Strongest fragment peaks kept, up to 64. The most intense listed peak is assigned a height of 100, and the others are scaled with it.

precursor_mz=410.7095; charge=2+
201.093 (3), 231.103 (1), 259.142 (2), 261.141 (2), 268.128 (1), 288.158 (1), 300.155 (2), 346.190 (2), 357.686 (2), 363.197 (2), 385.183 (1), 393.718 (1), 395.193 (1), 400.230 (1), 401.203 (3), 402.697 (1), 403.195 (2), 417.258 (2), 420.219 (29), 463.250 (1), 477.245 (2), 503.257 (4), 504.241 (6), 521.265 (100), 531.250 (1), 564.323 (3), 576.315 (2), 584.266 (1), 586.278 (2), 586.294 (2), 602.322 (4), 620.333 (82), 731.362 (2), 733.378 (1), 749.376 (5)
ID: AEVTGSTR (99%)
Molecular formula: C32H57N11O14; Calculated mass: 819.4086 Da; Intensity explained: 88%; Backbone bonds with an ion: 5 of 7; Measured neutral mass: 819.404 Da; Order taken from the database: S6-R8
Fragment matches:
201.093 3 none
231.103 1 none
259.142 2 y2-NH3
261.141 2 y5^2
268.128 1 none
288.158 1 none
300.155 2 b3
346.190 2 none
357.686 2 none
363.197 2 y3
385.183 1 none
393.718 1 none
395.193 1 none
400.230 1 none
401.203 3 b4
402.697 1 none
403.195 2 y4-NH3
417.258 2 none
420.219 29 y4
463.250 1 none
477.245 2 none
503.257 4 y5-H2O
504.241 6 y5-NH3
521.265 100 y5
531.250 1 none
564.323 3 none
576.315 2 none
584.266 1 none
586.278 2 none
586.294 2 none
602.322 4 y6-H2O
620.333 82 y6
731.362 2 y7-H2O
733.378 1 none
749.376 5 y7

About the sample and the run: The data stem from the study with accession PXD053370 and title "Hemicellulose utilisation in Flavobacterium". Sample source (organism): Flavobacterium sp. F52. Sample conditions: strain: DSM2064 (UW101); material: whole cells; medium: minimal A medium with xyloglucan. Protease for the digest: trypsin. Instrument | Orbitrap Fusion.